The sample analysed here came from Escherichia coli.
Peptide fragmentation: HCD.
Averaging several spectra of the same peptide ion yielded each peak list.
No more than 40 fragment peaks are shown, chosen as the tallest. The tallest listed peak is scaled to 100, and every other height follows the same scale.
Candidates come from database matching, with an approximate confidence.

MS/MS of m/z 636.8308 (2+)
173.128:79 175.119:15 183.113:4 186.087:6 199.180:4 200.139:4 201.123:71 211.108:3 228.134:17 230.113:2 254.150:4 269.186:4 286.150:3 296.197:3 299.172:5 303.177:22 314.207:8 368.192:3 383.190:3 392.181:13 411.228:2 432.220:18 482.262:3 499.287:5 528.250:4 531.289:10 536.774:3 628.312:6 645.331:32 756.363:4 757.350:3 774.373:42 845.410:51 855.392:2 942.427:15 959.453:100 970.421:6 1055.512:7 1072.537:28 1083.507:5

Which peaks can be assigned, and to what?
mz,ion
175.12,y(1) +R
303.18,y(2) +Q
432.22,y(3) +E
531.29,y(4) +V
645.33,y(5) +N
774.37,y(6) +E
845.41,y(7) +A
959.45,y(8) +N
1072.54,y(9) +I
536.77,y(9)++
201.12,b(2) +SL
314.21,b(3) +I
499.29,b(5) +NA
286.15,y(2)-NH3
756.36,y(6)-H2O
757.35,y(6)-NH3
942.43,y(8)-NH3
1055.51,y(9)-NH3
183.11,b(2)-H2O
296.20,b(3)-H2O
411.23,b(4)-NH3
482.26,b(5)-NH3
173.13,a(2)
186.09,internal-NA
200.14,internal-IN-CO
228.13,internal-IN
299.17,internal-INA

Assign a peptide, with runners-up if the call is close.
SLINAENVEQR, probability 0.99

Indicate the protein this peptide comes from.
Glutaminase 1 (glsA1, P77454), residues 125 to 135.